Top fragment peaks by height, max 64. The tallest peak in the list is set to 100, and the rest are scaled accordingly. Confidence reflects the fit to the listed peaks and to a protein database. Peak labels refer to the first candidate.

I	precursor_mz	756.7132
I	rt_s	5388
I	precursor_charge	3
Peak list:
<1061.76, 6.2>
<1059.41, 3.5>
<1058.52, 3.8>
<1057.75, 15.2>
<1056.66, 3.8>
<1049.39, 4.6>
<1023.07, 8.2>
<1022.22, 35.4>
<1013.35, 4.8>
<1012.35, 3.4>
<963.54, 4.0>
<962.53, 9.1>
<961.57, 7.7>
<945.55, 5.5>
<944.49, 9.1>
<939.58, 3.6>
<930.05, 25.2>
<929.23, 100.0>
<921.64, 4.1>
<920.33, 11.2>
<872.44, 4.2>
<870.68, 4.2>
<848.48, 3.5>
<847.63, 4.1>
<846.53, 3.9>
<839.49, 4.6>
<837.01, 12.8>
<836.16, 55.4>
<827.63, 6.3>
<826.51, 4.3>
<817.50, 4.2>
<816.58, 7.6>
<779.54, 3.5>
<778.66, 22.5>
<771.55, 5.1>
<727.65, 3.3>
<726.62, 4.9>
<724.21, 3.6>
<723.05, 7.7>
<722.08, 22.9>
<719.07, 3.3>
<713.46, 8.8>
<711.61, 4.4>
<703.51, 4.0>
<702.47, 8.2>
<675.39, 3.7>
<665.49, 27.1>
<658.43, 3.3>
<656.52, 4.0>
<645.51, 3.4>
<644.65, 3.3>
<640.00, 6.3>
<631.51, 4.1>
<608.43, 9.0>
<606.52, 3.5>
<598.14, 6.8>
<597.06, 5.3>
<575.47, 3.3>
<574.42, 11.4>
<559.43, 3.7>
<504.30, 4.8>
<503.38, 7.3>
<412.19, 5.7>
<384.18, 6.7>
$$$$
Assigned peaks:
412.19 b4
503.38 y5
574.42 y6
575.47 y6 M+1
608.43 y11++
665.49 y12++
702.47 y7
703.51 y7 M+1
713.46 b6
722.08 y13++
778.66 y14++
816.58 y8
817.50 y8 M+1
826.51 b7
836.16 y15++
929.23 y16++
939.58 b8
1022.22 y17++
1057.75 y18++
Ranked matches:
* GPAWWDLINRNENQASGLAR (very strong, 99%)
PTMs: none; Formula: C99H150N32O30; Calculated mass: 2267.1196 Da; Precursor mass error: -0.8 ppm; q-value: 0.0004; Source protein: Membrane lipoprotein (mhp640, Q5ZZR7); Residues: 288-307; Protein's organism: Mesomycoplasma hyopneumoniae; Precursor neutral mass: 2267.118 Da; Residues whose order the peaks leave open: G1-P2, R10-E12, S16-R20

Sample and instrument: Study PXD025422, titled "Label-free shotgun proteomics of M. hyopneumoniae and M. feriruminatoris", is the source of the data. The study's record names Mesomycoplasma hyopneumoniae 232 and Mycoplasma feriruminatoris. Proteins were digested with trypsin. These are CID spectra acquired on LTQ Orbitrap Velos. The fragment scans are low resolution (about ±0.5 m/z).